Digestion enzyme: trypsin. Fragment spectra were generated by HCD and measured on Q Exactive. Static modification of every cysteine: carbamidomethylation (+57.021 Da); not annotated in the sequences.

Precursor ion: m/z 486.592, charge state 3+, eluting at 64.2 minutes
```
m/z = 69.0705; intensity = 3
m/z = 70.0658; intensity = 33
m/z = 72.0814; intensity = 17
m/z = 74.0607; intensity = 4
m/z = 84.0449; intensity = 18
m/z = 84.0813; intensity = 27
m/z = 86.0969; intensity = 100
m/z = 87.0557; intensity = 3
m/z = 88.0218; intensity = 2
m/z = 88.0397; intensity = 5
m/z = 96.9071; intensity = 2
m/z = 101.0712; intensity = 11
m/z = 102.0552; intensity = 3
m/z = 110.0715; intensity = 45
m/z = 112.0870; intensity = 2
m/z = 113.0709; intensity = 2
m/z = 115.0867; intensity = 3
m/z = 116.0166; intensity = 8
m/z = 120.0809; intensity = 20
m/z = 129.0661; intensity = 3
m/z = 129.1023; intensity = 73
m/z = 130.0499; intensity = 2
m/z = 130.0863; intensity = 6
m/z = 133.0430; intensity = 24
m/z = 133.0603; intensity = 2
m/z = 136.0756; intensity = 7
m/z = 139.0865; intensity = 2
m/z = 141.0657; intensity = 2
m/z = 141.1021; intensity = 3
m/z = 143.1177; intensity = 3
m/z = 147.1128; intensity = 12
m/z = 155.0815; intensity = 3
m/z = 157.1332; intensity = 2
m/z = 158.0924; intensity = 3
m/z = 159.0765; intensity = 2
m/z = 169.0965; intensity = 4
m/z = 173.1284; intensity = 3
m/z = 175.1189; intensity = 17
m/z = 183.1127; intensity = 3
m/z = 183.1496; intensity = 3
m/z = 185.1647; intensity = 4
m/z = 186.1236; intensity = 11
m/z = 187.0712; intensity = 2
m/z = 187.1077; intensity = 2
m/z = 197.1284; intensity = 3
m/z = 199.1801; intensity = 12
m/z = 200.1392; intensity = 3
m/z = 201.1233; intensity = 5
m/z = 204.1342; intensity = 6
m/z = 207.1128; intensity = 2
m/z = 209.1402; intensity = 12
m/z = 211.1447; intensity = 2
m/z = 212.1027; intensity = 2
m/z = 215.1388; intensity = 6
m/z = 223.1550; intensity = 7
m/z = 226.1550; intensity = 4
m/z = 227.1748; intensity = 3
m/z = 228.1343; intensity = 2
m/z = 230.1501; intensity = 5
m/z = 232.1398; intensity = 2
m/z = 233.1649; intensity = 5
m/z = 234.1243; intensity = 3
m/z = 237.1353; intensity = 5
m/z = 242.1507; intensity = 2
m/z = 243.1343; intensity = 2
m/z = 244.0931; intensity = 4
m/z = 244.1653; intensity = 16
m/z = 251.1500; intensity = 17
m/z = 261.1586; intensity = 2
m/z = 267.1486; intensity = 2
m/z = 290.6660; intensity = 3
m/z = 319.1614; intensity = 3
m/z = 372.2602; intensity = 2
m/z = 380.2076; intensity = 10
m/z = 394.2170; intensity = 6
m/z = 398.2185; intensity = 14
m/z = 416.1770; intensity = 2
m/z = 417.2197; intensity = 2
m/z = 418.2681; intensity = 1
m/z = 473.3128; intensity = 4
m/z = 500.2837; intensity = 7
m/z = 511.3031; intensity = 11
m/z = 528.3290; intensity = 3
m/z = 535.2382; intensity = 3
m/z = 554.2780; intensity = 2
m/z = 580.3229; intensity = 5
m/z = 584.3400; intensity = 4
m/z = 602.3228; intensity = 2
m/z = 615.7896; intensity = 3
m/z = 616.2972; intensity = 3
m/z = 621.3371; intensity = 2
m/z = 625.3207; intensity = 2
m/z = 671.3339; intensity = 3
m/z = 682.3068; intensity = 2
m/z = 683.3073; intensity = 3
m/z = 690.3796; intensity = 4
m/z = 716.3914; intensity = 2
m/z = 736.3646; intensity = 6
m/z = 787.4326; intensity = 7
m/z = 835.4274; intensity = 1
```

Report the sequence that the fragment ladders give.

The precursor at m/z 486.592, charge 3+, has a neutral mass of 1456.754 Da.

y ions: C-terminus first, starting mass water plus a proton (19.018):
y1 147.1128: +128.0950 = K
y2 244.1653: +97.0525 = P
y3 372.2602: +128.0949 = K
y4 473.3128: +101.0526 = T
y6 716.3914: +243.0786 = a gap, perhaps D + Q, or E + N
y7 787.4326: +71.0412 = A
Delta (MH+ - last y): 670.33 = an open gap

For the b series, read from the N-terminus and start from a proton (1.007):
b2 251.1500: +250.1427 = a gap, perhaps H + L/I
b3 398.2185: +147.0685 = F
b4 511.3031: +113.0846 = L/I
b5 671.3339: +160.0308 = C(+57.02)

Partial sequence: [gap 250.1427]FLCA[gap 243.0786]TKPK. I and L are not distinguished.

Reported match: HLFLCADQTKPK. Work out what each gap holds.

250.1427 Da is HL, whose residues add up to 250.143.
243.0786 Da is DQ, whose residues add up to 243.086.
Peptide mass: 1456.750 Da (calculated).

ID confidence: 0.99
Matched peaks: 70.0658 [P immonium]; 74.0607 [y1²⁺]; 84.0449 [Q-NH3 immonium]; 84.0813 [K-NH3 immonium]; 86.0969 [L/I immonium]; 88.0397 [D immonium]; 101.0712 [Q immonium]; 110.0715 [H immonium]; 120.0809 [F immonium]; 129.1023 [y1-H2O]; 130.0863 [y1-NH3]; 133.0430 [C(cam) immonium]; 147.1128 [y1]; 159.0765 [AD-CO internal]; 187.0712 [AD internal]; 223.1550 [a2]; 226.1550 [y2-H2O]; 230.1501 [TK internal]; 233.1649 [LF-CO internal]; 244.0931 [DQ internal]; 244.1653 [y2]; 251.1500 [b2]; 261.1586 [LF internal]; 372.2602 [y3]; 380.2076 [b3-H2O]; 394.2170 [y7²⁺]; 398.2185 [b3]; 416.1770 [ADQT internal]; 473.3128 [y4]; 511.3031 [b4]; 535.2382 [b9-NH3²⁺]; 584.3400 [y5-NH3]; 671.3339 [b5]; 716.3914 [y6]; 787.4326 [y7]